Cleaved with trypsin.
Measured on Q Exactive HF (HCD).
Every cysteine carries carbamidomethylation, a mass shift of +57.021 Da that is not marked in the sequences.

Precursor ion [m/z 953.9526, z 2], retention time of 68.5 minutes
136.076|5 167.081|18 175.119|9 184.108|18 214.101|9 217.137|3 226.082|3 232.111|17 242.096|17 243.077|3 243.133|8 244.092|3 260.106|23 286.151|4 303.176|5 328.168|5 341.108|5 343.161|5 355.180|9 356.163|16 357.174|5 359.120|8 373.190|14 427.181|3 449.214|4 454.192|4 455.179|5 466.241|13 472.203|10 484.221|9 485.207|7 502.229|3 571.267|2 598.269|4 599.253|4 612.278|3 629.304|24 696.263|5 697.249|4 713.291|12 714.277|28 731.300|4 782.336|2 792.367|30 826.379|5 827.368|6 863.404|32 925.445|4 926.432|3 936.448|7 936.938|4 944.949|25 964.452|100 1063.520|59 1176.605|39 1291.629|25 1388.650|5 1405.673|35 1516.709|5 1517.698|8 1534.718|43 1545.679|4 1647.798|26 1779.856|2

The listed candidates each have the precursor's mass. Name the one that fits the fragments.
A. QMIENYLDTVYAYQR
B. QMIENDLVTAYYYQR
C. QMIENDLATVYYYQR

Choice B (QMIENDLVTAYYYQR).

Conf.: 99%
Annotated peaks: Y immonium = 136.076, y1 = 175.119, int(EN-H2O) = 226.082, a2 = 232.111, b2-H2O = 242.096, b2-NH3 = 243.077, int(IE) = 243.133, int(EN) = 244.092, b2 = 260.106, y2-NH3 = 286.151, y2 = 303.176, int(END-H2O) = 341.108, int(NDL) = 343.161, b3-H2O = 355.180, b3-NH3 = 356.163, int(IEN) = 357.174, int(END) = 359.120, b3 = 373.190, y3-NH3 = 449.214, y3 = 466.241, int(IEND) = 472.203, b4-H2O = 484.221, b4-NH3 = 485.207, b4 = 502.229, b5-H2O = 598.269, b5-NH3 = 599.253, y4-NH3 = 612.278, y4 = 629.304, b6-H2O = 713.291, b6-NH3 = 714.277, b6 = 731.300, y5 = 792.367, b7-H2O = 826.379, y6 = 863.404, b8-H2O = 925.445, b8-NH3 = 926.432, precursor-H2O^2 = 944.949, y7 = 964.452, y8 = 1063.520, y9 = 1176.605, y10 = 1291.629, y11-NH3 = 1388.650, y11 = 1405.673, y12-H2O = 1516.709, y12-NH3 = 1517.698, y12 = 1534.718, y13 = 1647.798